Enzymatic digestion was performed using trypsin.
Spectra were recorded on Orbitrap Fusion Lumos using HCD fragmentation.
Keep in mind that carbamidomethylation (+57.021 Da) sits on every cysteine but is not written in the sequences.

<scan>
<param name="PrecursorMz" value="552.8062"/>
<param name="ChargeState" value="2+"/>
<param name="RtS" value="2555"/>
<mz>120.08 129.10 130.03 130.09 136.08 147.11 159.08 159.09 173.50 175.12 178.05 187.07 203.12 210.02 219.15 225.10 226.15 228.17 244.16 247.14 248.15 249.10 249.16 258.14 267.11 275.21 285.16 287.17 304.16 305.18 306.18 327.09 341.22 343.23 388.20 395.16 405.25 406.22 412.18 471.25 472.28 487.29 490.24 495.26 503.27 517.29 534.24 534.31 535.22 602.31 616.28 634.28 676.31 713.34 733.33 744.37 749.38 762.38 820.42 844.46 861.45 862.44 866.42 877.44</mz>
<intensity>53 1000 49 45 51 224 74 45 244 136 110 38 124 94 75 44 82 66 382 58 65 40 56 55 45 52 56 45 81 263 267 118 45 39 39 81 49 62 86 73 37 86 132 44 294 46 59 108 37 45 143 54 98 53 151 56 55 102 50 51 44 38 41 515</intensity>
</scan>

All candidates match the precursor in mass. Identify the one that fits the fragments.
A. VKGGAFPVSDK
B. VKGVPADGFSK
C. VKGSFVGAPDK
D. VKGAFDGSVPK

Option D.

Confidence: 99%
Peak assignments: [(120.08, "imm(F)"), (129.10, "y1-H2O"), (130.09, "y1-NH3"), (147.11, "y1"), (226.15, "y2-H2O"), (228.17, "b2"), (244.16, "y2"), (343.23, "y3"), (487.29, "y5"), (503.27, "y10++"), (602.31, "y6"), (744.37, "b8-H2O"), (749.38, "y7"), (762.38, "b8"), (820.42, "y8"), (861.45, "b9"), (877.44, "y9")]